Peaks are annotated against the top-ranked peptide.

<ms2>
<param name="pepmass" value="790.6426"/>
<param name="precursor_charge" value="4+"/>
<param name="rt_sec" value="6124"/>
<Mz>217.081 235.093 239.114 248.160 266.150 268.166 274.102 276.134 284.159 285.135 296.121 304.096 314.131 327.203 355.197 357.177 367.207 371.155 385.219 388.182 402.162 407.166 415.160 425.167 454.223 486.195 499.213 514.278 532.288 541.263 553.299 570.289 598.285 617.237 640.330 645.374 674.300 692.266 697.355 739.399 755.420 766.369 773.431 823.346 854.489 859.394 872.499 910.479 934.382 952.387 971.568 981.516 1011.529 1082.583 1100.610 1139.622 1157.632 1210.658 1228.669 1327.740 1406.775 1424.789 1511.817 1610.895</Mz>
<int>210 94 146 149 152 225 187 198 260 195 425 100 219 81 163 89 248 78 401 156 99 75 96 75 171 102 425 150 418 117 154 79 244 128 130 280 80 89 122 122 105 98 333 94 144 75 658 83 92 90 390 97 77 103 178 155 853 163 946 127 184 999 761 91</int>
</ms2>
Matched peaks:
y13: 1424.79
y11: 1228.67
y10: 1157.63
y14: 1511.82
y7: 872.50
int PSEGQ: 499.21
y4: 532.29
y3: 385.22
y8: 971.57
y6: 773.43
y5: 645.37
int VSP: 284.16
y3-H2O: 367.21
int PSEGQV: 598.29
int PVA: 268.17
int SE: 217.08
int GFA: 276.13
int FH: 285.14
int SEG: 274.10
y13-H2O: 1406.78
y9: 1100.61
int SPVA: 355.20
y11-H2O: 1210.66
y10-H2O: 1139.62
int PVAGEV: 553.30
int VSP-H2O: 266.15
y4-H2O: 514.28
y2: 248.16
int HT: 239.11
y7-H2O: 854.49
y12: 1327.74
y6-H2O: 755.42
int MGD: 304.10
int SEGQ: 402.16
b8: 823.35
a2: 235.09
b9-H2O: 934.38
y15: 1610.90
b9: 952.39
int VAGE: 357.18
int QVV: 327.20
int PSEG: 371.16
Likeliest peptide: MMGDGFAIEPSEGQVVSPVAGEVVQLFHTK - 99%
Chemical formula: C140H219N35O44S2; Calculated monoisotopic mass: 3158.5417 Da; Bond coverage: 16 of 29; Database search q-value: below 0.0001; Taxon: Priestia megaterium

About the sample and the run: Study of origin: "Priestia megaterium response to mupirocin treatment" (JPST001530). Sampled organism(s): Priestia megaterium NBRC 15308 = ATCC 14581. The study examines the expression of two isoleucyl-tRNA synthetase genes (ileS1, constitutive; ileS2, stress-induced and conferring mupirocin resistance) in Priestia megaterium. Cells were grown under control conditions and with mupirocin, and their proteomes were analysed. Proteins were subjected to digestion with trypsin. Mass spectrometer: Q Exactive.